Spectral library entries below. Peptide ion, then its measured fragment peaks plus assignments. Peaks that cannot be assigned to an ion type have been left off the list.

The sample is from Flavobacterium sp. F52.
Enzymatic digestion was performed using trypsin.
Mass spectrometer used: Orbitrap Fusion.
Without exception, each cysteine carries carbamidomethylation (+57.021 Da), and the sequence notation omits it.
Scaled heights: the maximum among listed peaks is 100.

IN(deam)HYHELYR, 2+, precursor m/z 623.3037
[253.09, 4](internal N(deam)H) [301.13, 4](internal HY)
[321.16, 5](y2-NH3) [338.18, 13](y2)
[348.17, 6](b3-H2O) [349.15, 7](b3-NH3)
[366.18, 16](b3) [416.15, 6](internal N(deam)HY)
[430.17, 7](internal YHE) [434.24, 3](y3-NH3)
[440.71, 8](y6++) [451.27, 20](y3)
[501.24, 8](a4) [509.25, 73](y7++)
[529.24, 5](b4) [543.26, 5](internal YHEL)
[557.75, 19](y8-H2O++) [558.25, 27](y8-NH3++)
[566.76, 63](y8++) [580.31, 27](y4)
[614.29, 54](prec-H2O++) [717.36, 100](y5)
[795.34, 5](b6) [863.40, 5](y6-NH3)
[880.43, 89](y6) [890.42, 6](b7-H2O)
[1017.49, 5](y7) [1053.48, 7](b8-H2O)
[1132.52, 4](y8)
Reliability: very strong, 99%

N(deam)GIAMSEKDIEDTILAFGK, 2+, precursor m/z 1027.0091
[351.20, 100](y3) [357.18, 42](b4)
[422.24, 47](y4) [535.33, 19](y5)
[547.25, 48](a6) [575.25, 30](b6)
[694.80, 16](b13-NH3++) [703.30, 22](b13++)
[749.46, 59](y7) [750.84, 32](b14-H2O++)
[816.39, 18](b15++) [832.39, 35](b8)
[851.91, 16](b16++) [852.41, 24](b16++ isotope)
[864.48, 25](y8) [969.50, 26](y18++)
[970.00, 47](y18++ isotope) [1018.00, 65](prec-H2O++)
[1060.50, 16](b10) [1221.64, 31](y11)
Reliability: very strong, 98%

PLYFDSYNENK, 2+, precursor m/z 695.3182
[211.14, 25](b2) [374.21, 71](b3)
[390.20, 19](y3) [504.24, 19](y4)
[636.30, 29](b5) [667.30, 23](y5)
[754.33, 40](y6) [868.38, 12](b7-H2O)
[869.36, 87](y7) [1016.43, 93](y8)
[1179.49, 100](y9)
Reliability: very strong, 99%